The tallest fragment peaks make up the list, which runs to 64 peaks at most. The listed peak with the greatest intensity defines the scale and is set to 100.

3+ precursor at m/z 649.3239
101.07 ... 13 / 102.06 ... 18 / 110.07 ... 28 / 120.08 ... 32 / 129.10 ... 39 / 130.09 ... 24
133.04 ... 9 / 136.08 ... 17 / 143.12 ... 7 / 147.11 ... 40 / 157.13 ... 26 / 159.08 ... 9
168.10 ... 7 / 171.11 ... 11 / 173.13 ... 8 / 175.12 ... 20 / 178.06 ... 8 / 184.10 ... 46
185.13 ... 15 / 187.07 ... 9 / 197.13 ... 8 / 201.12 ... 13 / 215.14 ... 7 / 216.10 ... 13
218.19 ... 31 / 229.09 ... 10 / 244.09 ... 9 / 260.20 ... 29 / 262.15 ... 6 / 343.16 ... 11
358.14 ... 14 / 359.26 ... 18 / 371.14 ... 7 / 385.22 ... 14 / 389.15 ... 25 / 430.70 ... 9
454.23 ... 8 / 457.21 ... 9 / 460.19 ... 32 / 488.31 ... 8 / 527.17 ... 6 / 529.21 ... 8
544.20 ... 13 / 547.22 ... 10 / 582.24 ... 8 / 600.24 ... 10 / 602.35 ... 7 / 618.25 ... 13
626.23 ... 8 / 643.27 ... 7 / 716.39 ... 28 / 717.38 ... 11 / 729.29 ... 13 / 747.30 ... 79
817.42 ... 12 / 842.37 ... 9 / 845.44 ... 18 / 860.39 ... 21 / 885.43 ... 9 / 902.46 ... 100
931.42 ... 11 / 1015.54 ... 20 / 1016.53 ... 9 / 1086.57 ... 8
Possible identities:
  C[Carbamidomethyl]K[Succinyl]ASAELALGENNEVLK, probability 90%
Elemental formula: C81H136N22O31S
Calculated mass: 1944.9463 Da
Precursor error: +1.9 ppm
Intensity explained: 69%
Protein match: Aspartate aminotransferase, mitochondrial (Got2, P05202)
Position in protein: 106-122
Species: Mus musculus
Cleavage: one end was not made by the enzyme
Residues whose order the peaks leave open: C1-K2
Labelled peaks: 102.06 (E immonium), 129.10 (y1-18), 130.09 (y1-17), 133.04 (a1), 143.12 (int LG-28), 147.11 (y1), 157.13 (int LA-28), 159.08 (int AS), 171.11 (int LG), 185.13 (int LA), 187.07 (int GE), 216.10 (int EN-28), 229.09 (int NN), 244.09 (int EN), 260.20 (y2), 343.16 (int NEV), 358.14 (int ENN), 359.26 (y3), 371.14 (b2-18), 389.15 (b2), 430.70 (b7^2+), 457.21 (b8-18^2+), 460.19 (b3), 488.31 (y4), 529.21 (b4-18), 547.22 (b4), 600.24 (b5-18), 602.35 (y5), 618.25 (b5), 716.39 (y6), 729.29 (b6-18), 747.30 (b6), 842.37 (b7-18), 845.44 (y7), 860.39 (b7), 885.43 (y8-17), 902.46 (y8), 931.42 (b8), 1015.54 (y9), 1086.57 (y10)

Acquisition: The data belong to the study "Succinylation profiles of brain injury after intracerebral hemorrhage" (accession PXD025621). Source organism: Mus musculus. The proteins underwent trypsin digestion. Data were collected with HCD fragmentation on Q Exactive HF.